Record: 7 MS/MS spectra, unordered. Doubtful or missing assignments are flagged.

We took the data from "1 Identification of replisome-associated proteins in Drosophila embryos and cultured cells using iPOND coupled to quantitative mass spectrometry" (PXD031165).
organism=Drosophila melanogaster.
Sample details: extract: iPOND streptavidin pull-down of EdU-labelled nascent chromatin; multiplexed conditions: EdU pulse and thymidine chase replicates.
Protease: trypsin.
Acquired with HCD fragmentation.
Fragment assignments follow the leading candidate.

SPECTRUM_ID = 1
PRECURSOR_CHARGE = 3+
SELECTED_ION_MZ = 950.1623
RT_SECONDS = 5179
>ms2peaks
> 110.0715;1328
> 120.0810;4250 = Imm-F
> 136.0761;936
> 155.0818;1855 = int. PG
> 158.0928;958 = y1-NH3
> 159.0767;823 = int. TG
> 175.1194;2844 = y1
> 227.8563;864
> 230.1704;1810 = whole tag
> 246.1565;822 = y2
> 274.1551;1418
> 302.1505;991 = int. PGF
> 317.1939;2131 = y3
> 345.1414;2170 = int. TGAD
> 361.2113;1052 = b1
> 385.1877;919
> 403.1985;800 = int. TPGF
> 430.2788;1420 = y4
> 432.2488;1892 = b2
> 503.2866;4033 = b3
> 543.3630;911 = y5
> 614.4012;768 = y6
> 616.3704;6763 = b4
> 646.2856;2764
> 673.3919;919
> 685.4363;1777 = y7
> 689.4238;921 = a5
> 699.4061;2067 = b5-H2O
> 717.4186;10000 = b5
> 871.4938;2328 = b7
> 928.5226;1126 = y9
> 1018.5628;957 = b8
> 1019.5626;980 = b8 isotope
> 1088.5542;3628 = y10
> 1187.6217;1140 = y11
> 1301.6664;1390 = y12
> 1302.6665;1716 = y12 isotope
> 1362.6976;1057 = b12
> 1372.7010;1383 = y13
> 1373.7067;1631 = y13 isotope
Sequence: [TMT6plex]-MAALTPGFTGADIANVC[Carbamidomethyl]NEAALIAAR at M+1
Confidence: 99%
Mods: a TMT 6/10/11-plex tag on the N-terminus and carbamidomethylation on C17; Monoisotopic mass: 2846.4622 Da; Explained intensity: 88%; Backbone bonds with an ion: 20 of 25; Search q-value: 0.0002; Organism: Drosophila melanogaster

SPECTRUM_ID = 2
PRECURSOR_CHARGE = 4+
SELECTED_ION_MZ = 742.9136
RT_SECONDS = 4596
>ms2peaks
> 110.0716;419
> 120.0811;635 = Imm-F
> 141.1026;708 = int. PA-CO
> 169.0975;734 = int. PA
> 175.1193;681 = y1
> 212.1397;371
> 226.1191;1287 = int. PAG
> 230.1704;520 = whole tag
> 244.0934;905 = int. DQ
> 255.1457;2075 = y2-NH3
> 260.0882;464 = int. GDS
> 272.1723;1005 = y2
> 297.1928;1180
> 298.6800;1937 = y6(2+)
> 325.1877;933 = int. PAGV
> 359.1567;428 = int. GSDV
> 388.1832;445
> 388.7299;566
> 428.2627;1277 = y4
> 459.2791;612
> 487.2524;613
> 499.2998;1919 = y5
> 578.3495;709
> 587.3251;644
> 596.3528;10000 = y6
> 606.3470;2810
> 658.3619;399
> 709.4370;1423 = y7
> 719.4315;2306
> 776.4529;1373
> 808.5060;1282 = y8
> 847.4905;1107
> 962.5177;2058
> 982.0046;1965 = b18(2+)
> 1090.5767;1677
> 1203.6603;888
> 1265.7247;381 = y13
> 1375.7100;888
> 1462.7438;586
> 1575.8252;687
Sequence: TAGFIGADQLGDSLK[TMT6plex]GSDVVVIPAGVPR
Confidence: 90%
Mods: a TMT 6/10/11-plex tag on K15; Monoisotopic mass: 2967.6232 Da; Explained intensity: 60%; Backbone bonds with an ion: 9 of 27; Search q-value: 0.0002; Organism: Drosophila melanogaster

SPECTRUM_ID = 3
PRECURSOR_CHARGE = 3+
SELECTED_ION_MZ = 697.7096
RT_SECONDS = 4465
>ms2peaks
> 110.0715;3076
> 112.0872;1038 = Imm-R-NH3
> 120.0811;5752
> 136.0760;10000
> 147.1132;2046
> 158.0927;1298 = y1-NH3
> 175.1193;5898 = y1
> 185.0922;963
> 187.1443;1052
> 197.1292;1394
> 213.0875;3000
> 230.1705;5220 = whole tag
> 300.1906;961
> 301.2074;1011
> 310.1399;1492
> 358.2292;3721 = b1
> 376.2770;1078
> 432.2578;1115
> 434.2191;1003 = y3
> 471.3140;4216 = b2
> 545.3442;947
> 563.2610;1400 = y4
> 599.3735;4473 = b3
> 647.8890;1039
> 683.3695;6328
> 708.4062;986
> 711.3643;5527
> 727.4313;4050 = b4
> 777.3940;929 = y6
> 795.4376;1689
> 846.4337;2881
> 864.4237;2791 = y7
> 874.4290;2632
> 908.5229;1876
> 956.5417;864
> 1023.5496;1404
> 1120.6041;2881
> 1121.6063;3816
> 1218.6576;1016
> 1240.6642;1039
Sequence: [TMT6plex]-QLQQIDGTLSTIEMQR at M+1
Confidence: 99%
Mods: a TMT 6/10/11-plex tag on the N-terminus; Monoisotopic mass: 2089.1040 Da; Explained intensity: 35%; Backbone bonds with an ion: 9 of 15; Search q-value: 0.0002; Organism: Drosophila melanogaster

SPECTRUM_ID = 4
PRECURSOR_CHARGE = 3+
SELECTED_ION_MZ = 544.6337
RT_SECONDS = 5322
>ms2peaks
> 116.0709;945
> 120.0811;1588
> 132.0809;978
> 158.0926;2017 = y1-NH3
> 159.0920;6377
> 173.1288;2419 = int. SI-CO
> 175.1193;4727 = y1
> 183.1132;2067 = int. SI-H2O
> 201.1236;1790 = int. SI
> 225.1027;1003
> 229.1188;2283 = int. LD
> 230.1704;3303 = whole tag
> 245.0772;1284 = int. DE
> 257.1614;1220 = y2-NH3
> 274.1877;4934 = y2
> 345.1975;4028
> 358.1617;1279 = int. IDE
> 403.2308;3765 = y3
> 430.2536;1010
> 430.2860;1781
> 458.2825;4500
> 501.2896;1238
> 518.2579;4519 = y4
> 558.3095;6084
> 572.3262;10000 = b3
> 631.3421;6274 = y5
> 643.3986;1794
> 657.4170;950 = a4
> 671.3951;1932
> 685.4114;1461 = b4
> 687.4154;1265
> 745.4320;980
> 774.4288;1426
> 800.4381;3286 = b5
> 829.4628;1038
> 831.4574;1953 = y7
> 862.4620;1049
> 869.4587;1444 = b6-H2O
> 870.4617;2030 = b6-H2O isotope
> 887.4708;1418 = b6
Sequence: [TMT6plex]-NLDLDSIIDEVR at M+1
Confidence: 99%
Mods: a TMT 6/10/11-plex tag on the N-terminus; Monoisotopic mass: 1629.8777 Da; Explained intensity: 62%; Backbone bonds with an ion: 9 of 11; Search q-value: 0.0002

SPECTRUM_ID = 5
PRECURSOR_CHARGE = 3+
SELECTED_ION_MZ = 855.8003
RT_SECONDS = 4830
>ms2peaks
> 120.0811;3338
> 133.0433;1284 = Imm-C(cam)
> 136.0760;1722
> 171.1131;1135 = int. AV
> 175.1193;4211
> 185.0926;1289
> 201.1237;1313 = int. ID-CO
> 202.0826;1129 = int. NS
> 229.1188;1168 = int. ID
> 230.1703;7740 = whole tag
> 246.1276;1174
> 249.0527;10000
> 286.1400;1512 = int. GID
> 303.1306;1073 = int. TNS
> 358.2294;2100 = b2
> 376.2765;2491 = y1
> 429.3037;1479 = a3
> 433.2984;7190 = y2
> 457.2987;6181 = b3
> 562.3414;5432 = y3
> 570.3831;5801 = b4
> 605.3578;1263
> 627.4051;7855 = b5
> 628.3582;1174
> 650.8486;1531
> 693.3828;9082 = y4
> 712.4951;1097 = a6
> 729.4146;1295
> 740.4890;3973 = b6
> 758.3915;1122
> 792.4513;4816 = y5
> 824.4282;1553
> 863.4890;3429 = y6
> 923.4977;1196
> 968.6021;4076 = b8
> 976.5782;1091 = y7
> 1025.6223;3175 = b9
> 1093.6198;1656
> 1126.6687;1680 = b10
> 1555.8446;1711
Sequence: [TMT6plex]-GAVIGIDLGTTNSC[Carbamidomethyl]LAVMEGK[TMT6plex] at M+1
Confidence: 99%
Mods: a TMT 6/10/11-plex tag on the N-terminus, carbamidomethylation on C14 and a TMT 6/10/11-plex tag on K21; Monoisotopic mass: 2563.3755 Da; Explained intensity: 72%; Backbone bonds with an ion: 15 of 20; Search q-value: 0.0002; Organism: Drosophila melanogaster

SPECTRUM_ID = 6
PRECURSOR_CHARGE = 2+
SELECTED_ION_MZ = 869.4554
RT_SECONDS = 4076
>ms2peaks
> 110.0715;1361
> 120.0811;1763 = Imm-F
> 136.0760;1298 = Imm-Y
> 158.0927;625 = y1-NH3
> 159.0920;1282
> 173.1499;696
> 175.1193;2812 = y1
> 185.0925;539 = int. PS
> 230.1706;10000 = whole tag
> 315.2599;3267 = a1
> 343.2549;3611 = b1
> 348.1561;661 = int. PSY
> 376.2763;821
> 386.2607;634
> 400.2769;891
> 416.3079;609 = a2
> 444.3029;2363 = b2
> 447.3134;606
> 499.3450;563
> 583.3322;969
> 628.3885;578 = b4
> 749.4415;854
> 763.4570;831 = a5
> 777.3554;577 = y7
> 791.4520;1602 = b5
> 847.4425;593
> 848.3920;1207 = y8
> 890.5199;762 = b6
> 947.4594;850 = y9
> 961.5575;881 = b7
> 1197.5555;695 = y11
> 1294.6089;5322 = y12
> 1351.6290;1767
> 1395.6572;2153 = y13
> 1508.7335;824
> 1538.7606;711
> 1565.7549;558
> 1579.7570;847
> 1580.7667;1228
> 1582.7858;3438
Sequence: [TMT6plex]-ITPSYVAFTAD[Dehydrated]GER
Confidence: 65%
Competing matches: [TMT6plex]-ITPSYVAFT[Dehydrated]ADGER (confidence 15%); [TMT6plex]-ITPSYVAFTADGE[Dehydrated]R (confidence 5%)
The site of the modification is ambiguous.
Organism: Drosophila melanogaster

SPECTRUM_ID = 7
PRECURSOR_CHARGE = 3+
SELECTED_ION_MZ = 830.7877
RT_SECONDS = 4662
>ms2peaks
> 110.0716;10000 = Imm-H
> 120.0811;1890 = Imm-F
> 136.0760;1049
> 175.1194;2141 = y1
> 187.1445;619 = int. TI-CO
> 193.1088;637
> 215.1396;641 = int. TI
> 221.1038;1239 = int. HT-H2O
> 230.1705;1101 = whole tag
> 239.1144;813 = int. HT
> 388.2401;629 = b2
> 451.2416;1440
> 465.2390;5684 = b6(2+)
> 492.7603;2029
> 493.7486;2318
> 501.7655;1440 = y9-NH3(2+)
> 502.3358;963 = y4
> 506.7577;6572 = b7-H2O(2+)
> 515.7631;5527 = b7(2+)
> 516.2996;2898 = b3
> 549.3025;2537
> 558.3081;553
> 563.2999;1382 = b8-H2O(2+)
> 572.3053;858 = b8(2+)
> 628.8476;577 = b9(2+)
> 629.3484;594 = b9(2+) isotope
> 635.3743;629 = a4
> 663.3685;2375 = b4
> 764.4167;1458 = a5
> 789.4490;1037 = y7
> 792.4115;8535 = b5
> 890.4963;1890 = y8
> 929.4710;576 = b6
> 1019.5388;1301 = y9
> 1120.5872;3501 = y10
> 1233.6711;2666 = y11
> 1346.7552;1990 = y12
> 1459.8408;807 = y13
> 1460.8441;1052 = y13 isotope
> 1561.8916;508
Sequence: [TMT6plex]-SAQFEHTILITETGTEILTR at M+1
Confidence: 99%
Mods: a TMT 6/10/11-plex tag on the N-terminus; Monoisotopic mass: 2488.3376 Da; Explained intensity: 87%; Backbone bonds with an ion: 14 of 19; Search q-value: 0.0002